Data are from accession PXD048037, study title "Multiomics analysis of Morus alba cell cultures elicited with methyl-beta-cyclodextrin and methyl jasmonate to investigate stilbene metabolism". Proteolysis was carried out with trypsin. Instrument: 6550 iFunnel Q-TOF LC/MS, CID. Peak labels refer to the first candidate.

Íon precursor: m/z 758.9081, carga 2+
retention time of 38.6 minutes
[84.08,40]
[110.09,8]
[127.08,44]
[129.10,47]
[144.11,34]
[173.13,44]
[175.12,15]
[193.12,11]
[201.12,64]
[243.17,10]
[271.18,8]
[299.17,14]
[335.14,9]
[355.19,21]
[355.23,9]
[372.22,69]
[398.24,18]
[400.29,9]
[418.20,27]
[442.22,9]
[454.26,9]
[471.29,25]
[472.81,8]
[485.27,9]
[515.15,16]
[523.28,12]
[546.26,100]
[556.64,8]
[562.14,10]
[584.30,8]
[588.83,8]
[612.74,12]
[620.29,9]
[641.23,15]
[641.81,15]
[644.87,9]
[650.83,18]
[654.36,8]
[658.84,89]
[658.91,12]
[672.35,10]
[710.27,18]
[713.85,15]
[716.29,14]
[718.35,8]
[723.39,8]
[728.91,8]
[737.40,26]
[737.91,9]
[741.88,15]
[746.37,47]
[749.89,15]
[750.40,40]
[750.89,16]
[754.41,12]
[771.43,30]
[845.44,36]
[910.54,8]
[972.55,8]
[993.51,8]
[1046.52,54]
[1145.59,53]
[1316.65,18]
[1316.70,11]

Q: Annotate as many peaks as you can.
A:
m/z 175.12: y1
m/z 418.20: y3
m/z 546.26: y5
m/z 746.37: y7
m/z 845.44: y8
m/z 1046.52: y10
m/z 1145.59: y11
m/z 1316.70: y12
m/z 658.84: y12²⁺
m/z 201.12: b2
m/z 372.22: b3
m/z 471.29: b4
m/z 672.35: b6
m/z 771.43: b7
m/z 355.19: b3-NH3
m/z 454.26: b4-NH3
m/z 654.36: b6-H2O
m/z 754.41: b7-NH3
m/z 173.13: a2
m/z 749.89: parent-H2O²⁺
m/z 750.40: parent-NH3²⁺

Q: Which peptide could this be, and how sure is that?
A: TVK[Carbamyl]VSNVSLGANER (prob. 90%)